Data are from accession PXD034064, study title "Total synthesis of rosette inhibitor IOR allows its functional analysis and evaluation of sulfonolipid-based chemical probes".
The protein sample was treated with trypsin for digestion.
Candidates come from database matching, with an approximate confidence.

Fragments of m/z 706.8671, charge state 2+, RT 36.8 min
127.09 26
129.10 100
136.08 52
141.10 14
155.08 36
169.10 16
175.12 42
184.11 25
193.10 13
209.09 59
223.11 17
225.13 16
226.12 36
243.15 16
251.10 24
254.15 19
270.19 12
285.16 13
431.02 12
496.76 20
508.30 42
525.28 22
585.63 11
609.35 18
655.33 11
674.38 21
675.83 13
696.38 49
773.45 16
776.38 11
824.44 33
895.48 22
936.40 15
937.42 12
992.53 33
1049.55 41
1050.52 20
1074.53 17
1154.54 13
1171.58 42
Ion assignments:
175.12: y1 +R
508.30: y4 +PVH
609.35: y5 +T
696.38: y6 +S
824.44: y7 +Q
895.48: y8 +A
992.53: y9 +P
496.76: y9^2
1049.55: y10 +G
525.28: y10^2
251.10: b2 +YS
223.11: a2
127.09: internal GP-CO
141.10: internal PA-CO
155.08: internal GP
169.10: internal PA
226.12: internal GPA
136.08: imm Y
Candidates, best first:
1. YSLGPAQSTPVHR, confident, 99%
Modifications: none
Elemental formula: C62H97N19O19
Precursor mass error: -0.8 ppm
Intensity explained: 53%
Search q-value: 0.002
Organism: Salpingoeca rosetta
Residues the ladder does not order: Y1-S2, P10-H12